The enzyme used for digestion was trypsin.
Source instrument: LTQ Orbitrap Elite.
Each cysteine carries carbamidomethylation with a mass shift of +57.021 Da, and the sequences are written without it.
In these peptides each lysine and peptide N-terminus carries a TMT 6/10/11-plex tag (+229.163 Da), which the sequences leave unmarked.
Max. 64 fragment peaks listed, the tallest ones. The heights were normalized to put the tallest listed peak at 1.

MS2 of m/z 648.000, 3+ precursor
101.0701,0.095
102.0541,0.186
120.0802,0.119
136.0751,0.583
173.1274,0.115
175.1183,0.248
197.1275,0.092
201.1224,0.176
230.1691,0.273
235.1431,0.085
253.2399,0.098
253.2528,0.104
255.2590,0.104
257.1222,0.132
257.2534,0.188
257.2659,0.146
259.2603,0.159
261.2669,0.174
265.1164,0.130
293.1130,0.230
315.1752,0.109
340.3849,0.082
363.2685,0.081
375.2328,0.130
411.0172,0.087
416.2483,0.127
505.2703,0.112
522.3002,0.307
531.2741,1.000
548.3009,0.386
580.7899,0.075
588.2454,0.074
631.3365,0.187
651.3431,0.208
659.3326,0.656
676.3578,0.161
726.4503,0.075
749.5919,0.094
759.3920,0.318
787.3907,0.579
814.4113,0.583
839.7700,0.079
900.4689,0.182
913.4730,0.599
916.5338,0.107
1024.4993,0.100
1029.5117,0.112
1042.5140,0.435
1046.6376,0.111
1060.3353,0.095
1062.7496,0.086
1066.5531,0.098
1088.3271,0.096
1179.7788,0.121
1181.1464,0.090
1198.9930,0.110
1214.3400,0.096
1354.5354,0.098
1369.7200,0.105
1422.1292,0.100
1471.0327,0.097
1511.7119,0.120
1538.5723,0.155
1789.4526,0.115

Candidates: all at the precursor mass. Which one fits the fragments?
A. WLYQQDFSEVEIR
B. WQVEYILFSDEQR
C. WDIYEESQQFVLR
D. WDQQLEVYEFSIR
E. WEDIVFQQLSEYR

(D)
A count of matched b and y ions gives 2 for A, 2 for B, 3 for C, 13 for D and 2 for E.

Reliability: 99%
Explained peaks: imm. Q (101.0701), imm. E (102.0541), imm. F (120.0802), imm. Y (136.0751), int SI-28 (173.1274), y1 (175.1183), int SI (201.1224), intact tag (230.1691), int QQ (257.1222), int YE-28 (265.1164), int YE (293.1130), y3 (375.2328), b1 (416.2483), y4-17 (505.2703), y4 (522.3002), b2 (531.2741), a3 (631.3365), y5 (651.3431), b3 (659.3326), a4 (759.3920), b4 (787.3907), y6 (814.4113), b5 (900.4689), y7 (913.4730), y8-18 (1024.4993), b6 (1029.5117), y8 (1042.5140)